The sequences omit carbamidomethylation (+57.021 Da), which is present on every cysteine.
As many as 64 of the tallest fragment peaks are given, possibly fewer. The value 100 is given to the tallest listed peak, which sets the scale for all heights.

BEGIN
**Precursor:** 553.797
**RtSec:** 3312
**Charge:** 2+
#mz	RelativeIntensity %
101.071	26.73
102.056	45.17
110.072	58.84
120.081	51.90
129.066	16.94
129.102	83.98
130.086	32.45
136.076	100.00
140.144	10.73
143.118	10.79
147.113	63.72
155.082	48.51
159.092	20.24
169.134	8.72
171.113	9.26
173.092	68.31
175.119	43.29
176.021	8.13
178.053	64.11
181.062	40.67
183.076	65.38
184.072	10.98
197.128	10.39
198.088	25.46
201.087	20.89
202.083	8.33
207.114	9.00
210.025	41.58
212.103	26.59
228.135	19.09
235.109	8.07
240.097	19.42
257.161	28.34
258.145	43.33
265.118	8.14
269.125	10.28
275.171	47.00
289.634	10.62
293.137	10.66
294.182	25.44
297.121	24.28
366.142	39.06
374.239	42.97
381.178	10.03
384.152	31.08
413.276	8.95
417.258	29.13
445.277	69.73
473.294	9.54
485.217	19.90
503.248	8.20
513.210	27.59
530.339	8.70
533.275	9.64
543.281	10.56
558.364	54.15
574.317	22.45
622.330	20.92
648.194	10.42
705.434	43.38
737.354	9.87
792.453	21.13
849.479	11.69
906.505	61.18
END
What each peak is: y1 147.113, y2 275.171, y3 374.239, y4 445.277, y5 558.364, y6 705.434, y8 849.479, y9 906.505, b2 201.087, y1-H2O 129.102, y1-NH3 130.086, y2-H2O 257.161, y2-NH3 258.145, b2-H2O 183.076, b3-H2O 240.097, b4-H2O 297.121, b5-H2O 384.152, a1 102.056, a2 173.092, int AG 129.066, int AV-CO 143.118, int AV 171.113, int GGS-H2O 184.072, int GGS 202.083, int SF-CO 207.114, int VQ 228.135, int SF 235.109, imm. Q 101.071, imm. F 120.081
Sequence: EAGGSFLAVQK
Confidence in the match: 99%
Modifications: none
Calculated mass: 1105.5768 Da
Explained intensity: 55%
Cleavages seen: 8 of 10
From protein: non-specific serine/threonine protein kinase (RchiOBHm_Chr5g0025891, A0A2P6Q8P7)
Position in protein: 527-537

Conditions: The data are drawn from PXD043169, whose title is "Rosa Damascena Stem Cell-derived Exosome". The biological source of the sample is Rosa x damascena. Proteins lysed in SDS buffer by boiling, quantified by BCA, 20 µg separated by 12% SDS-PAGE, gel sliced into molecular-weight fractions, reduced, alkylated, in-gel trypsin digested, peptides extracted; LC-MS/MS on Q Exactive. Sample conditions: material: stem cell-derived exosome; extract: SDS-PAGE in-gel tryptic digest. Protease: trypsin. The instrument was Q Exactive.